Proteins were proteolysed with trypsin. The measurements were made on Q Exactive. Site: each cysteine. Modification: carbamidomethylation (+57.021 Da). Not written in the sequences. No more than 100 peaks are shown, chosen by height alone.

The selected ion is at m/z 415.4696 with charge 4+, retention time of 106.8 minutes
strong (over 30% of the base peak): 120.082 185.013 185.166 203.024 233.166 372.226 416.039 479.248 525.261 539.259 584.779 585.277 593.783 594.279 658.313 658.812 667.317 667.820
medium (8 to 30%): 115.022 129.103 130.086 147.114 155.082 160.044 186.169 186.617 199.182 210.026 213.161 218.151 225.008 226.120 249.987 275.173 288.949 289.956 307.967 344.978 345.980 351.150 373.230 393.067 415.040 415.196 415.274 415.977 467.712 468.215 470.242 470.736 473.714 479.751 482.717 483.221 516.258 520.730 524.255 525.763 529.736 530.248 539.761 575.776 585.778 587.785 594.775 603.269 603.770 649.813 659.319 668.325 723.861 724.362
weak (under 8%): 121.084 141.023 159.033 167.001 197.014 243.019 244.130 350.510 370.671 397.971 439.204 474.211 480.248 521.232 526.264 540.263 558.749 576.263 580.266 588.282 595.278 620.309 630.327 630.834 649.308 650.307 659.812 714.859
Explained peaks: y1+ +K = 147.11; y2+ +A = 218.15; y3+ +G = 275.17; y4+ +P = 372.23; y4++ = 186.62; y12++ = 593.78; y13++ +F = 667.32; y14++ +L = 723.86; b2+ +VI = 213.16; b8++ = 439.20; b9++ +S = 482.72; b10++ +L = 539.26; b11++ +P = 587.79; y1-H2O+ = 129.10; y1-NH3+ = 130.09; y12-H2O++ = 584.78; y13-H2O++ = 658.31; y14-H2O++ = 714.86; b9-H2O++ = 473.71; b10-H2O++ = 530.25; a2+ = 185.17; internal-PG = 155.08; internal-PGA = 226.12; imm. F = 120.08; imm. F 13C = 121.08; a2+ 13C = 186.17; y4+ 13C = 373.23; b9-H2O++ 13C = 474.21; b9++ 13C = 483.22; b10++ 13C = 539.76; b10++ 13C2 = 540.26; y12-H2O++ 13C = 585.28; y12-H2O++ 13C2 = 585.78; b11++ 13C = 588.28; y12++ 13C = 594.28; y12++ 13C2 = 594.78; y12++ 13C3 = 595.28; y13-H2O++ 13C = 658.81; y13-H2O++ 13C2 = 659.32; y13++ 13C = 667.82; y13++ 13C2 = 668.33; y14++ 13C = 724.36
First choice: VILFGGDHSLPIPGAK and a calcium ion in place of two protons (+37.947 Da), position not fixed by the fragments (90%)
Measured neutral mass: 1657.849 Da